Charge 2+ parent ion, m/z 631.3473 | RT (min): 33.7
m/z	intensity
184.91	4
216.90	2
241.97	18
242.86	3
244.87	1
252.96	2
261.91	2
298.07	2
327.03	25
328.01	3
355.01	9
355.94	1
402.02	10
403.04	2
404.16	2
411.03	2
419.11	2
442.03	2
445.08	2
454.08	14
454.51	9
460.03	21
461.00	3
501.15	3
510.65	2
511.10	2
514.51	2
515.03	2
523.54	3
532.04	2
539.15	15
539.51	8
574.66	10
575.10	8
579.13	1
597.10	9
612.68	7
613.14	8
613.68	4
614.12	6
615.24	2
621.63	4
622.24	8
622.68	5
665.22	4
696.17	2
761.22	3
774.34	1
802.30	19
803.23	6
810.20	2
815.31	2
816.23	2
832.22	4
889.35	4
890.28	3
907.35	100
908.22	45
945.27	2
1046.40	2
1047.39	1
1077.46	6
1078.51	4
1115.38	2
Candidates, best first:
#1 IAGLPNVHPTDK (0.99)
Chemical formula: C56H92N16O17 | Explained intensity: 73% | Cleavages seen: 10 of 11 | Neutral mass: 1260.680 Da | Order taken from the database: P9-T10
Peak assignments: y2 (261.91); y4 (460.03); y5 (597.10); y6 (696.17); y7 (810.20); y8 (907.35); y8^2 (454.08); y9^2 (510.65); y10 (1077.46); y10^2 (539.15); y11^2 (574.66); b2 (184.91); b3 (241.97); b4 (355.01); b7 (665.22); b8 (802.30); b11 (1115.38); y4-18 (442.03); y8-18 (889.35); a4 (327.03); precursor-18^2 (622.24); b4 M+1 (355.94); y4 M+1 (461.00); b8 M+1 (803.23); y8 M+1 (908.22); y10 M+1 (1078.51)

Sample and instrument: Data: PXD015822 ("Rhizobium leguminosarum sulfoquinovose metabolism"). The sample comes from Rhizobium cf. leguminosarum. Conditions of this sample: material: whole cell lysate; treatment: sulfoquinovose. Proteins were subjected to digestion with trypsin. Acquired on LTQ Orbitrap Elite with CID. MS2 resolution: low (0.5 m/z tolerance).